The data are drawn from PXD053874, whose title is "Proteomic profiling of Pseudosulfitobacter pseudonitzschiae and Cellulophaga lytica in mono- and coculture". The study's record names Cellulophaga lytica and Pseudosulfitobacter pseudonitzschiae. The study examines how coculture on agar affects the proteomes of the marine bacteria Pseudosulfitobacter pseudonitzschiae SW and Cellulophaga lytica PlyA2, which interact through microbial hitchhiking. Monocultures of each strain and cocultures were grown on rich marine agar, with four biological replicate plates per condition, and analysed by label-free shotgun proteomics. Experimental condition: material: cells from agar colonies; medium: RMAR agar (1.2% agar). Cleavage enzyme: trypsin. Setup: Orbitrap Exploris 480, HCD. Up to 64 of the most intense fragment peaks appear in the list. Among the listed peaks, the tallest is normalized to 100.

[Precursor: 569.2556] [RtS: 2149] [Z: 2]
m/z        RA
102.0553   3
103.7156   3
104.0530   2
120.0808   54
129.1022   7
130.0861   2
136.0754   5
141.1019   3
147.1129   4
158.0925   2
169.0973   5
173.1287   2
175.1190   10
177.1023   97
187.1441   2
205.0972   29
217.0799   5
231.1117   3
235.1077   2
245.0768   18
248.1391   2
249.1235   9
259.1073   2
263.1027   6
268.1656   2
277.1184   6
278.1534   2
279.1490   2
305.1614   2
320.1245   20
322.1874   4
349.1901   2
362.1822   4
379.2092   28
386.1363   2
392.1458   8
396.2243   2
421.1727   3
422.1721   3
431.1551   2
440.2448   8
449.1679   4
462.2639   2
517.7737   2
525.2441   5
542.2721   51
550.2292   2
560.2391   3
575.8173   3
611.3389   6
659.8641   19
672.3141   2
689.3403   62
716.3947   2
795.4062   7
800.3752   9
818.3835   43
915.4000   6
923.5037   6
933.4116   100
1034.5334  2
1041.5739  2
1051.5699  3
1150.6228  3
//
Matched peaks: y1 +R = 175.1190 | y2 +F = 322.1874 | y3 +G = 379.2092 | y4 +Y = 542.2721 | y5 +F = 689.3403 | y6 +E = 818.3835 | y7 +D = 933.4116 | b2 +GF = 205.0972 | b3 +D = 320.1245 | b4 +E = 449.1679 | y1-NH3 = 158.0925 | y2-NH3 = 305.1614 | y3-NH3 = 362.1822 | y4-NH3 = 525.2441 | y5-NH3 = 672.3141 | y6-H2O = 800.3752 | y7-H2O = 915.4000 | b4-H2O = 431.1551 | a2 = 177.1023 | a4 = 421.1727 | internal DE-CO = 217.0799 | internal FD-CO = 235.1077 | internal DE = 245.0768 | internal FD = 263.1027 | internal FDE = 392.1458 | imm(E) = 102.0553 | imm(F) = 120.0808 | imm(Y) = 136.0754
Peptide matches:
#1 GFDEFYGFR [99%]
Mods: none
Mass error: +3.5 ppm
Explained intensity: 81%
Bonds covered: 7 of 8
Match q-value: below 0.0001
Precursor neutral mass: 1136.497 Da
Probable second peptide in the scan: EFIPAVQKGFEIAMK/3 at m/z 569.98, with y1 = 147.1129 | b2 = 277.1184 | y2 = 278.1534 | y3 = 349.1901 | y7 = 795.4062 | y8 = 923.5037 | y10 = 1150.6228